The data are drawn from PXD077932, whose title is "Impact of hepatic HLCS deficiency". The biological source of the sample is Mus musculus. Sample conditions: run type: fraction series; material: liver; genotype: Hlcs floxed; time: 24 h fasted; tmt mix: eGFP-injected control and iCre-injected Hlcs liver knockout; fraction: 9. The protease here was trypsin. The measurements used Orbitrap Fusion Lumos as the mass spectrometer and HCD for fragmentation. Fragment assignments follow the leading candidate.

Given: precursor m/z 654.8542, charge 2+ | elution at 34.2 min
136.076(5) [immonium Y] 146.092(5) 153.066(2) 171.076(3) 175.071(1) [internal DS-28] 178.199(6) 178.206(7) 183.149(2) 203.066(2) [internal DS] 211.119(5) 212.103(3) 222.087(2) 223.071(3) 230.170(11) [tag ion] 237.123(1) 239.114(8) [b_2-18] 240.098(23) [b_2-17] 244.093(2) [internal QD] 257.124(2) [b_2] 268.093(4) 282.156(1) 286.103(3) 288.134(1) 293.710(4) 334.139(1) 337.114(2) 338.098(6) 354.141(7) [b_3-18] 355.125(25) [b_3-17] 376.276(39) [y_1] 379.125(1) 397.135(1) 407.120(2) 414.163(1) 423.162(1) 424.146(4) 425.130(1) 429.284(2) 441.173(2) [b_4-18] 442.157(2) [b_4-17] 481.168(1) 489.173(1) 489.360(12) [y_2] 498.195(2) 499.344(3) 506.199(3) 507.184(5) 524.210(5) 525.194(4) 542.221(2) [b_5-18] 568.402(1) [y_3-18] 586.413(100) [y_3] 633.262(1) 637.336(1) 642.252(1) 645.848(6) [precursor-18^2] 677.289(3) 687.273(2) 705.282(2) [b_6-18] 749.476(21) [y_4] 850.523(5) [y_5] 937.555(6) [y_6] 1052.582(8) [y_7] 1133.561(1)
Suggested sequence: QQDSTYPIK(tmt)
Confidence in the match: 0.99
Modified residues: a TMT 6/10/11-plex tag on K9
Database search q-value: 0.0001
Observed mass: 1307.694 Da